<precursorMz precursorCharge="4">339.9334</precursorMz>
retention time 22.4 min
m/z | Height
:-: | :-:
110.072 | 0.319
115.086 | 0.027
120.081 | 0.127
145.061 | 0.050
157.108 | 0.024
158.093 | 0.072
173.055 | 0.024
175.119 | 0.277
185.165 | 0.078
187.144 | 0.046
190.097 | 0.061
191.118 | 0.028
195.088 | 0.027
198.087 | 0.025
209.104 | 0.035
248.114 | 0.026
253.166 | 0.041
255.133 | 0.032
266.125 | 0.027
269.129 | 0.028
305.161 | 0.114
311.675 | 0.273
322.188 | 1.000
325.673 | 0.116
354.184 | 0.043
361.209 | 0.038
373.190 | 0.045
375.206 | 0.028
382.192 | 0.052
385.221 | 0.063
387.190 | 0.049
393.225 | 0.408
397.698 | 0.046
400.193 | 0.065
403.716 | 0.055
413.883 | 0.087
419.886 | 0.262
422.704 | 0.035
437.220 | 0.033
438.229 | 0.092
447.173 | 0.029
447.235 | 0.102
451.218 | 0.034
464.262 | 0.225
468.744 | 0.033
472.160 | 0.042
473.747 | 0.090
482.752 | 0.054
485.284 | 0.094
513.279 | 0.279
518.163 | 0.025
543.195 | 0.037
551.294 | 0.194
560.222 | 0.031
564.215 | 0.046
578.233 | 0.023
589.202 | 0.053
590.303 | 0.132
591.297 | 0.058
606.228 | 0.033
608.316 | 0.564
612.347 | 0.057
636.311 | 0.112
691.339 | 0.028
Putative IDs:
1. VLRDGAHGSAAFR [99%]
Calculated monoisotopic mass: 1355.7058 Da | Error: -1.0 ppm | Protein match: Gamma-glutamylaminecyclotransferase (GGACT, Q9BVM4) | Position in protein: 19-31 | Order taken from the database: R3-D4, G5-A6
Ions assigned: y1 175.12; y2 322.19; y3 393.23; y4 464.26; y5 551.29; y6 608.32; y7 2+ 373.19; y9 2+ 437.22; y11 3+ 382.19; y12 3+ 419.89; b6 612.35; b7 2+ 375.21; b8 2+ 403.72; b9 2+ 447.24; b10 2+ 482.75; y1-H2O 157.11; y1-NH3 158.09; y2-NH3 305.16; y6-H2O 590.30; y8-NH3 2+ 400.19; b9-H2O 2+ 438.23; b10-H2O 2+ 473.75; a2 185.17; int. GS 145.06; int. DG 173.06; int. HG 195.09; int. AH 209.10; int. GAH 266.13; int. LRD 385.22; imm H 110.07; imm F 120.08

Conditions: Source species: Homo sapiens. The peptides result from digestion with trypsin. How were the ions fragmented? By HCD.